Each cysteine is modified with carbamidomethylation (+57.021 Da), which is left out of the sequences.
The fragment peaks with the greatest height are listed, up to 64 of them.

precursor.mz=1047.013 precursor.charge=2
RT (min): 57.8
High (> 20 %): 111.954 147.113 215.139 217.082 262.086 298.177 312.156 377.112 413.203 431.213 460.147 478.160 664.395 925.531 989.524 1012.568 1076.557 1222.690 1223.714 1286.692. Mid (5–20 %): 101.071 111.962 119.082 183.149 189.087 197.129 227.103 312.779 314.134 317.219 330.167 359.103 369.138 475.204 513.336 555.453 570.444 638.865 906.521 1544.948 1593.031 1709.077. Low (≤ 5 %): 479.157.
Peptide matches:
#1 DTITCTDPISPESVM[Oxidation]LGIK	90%
Modifications: oxidation on M15; Molecular formula: C88H149N21O33S2; Calculated mass: 2092.0068 Da; Bond coverage: 8 of 18; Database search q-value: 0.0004; Source protein: Thioredoxin domain-containing protein (TPE_2389, S6A1R6); Position in protein: 193-211; Order taken from the database: D1-T2, C5-D7, P8-I9, P11-L16, G17-I18
Assignments: 147.113 is y(1) | 189.087 is a(2) | 217.082 is b(2) | 298.177 is int PIS | 312.156 is b(3)-H2O | 314.134 is int TDP | 317.219 is y(3) | 330.167 is b(3) | 359.103 is int CTD-H2O | 377.112 is int CTD | 413.203 is b(4)-H2O | 431.213 is b(4) | 478.160 is int TCTD | 513.336 is y(5)-CH4SO | 925.531 is y(9)-CH4SO | 989.524 is y(9) | 1012.568 is y(10)-CH4SO | 1076.557 is y(10) | 1286.692 is y(12)

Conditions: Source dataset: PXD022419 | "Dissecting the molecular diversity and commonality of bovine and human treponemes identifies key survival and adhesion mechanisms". The protein sample was treated with trypsin for digestion. Source instrument: Q Exactive.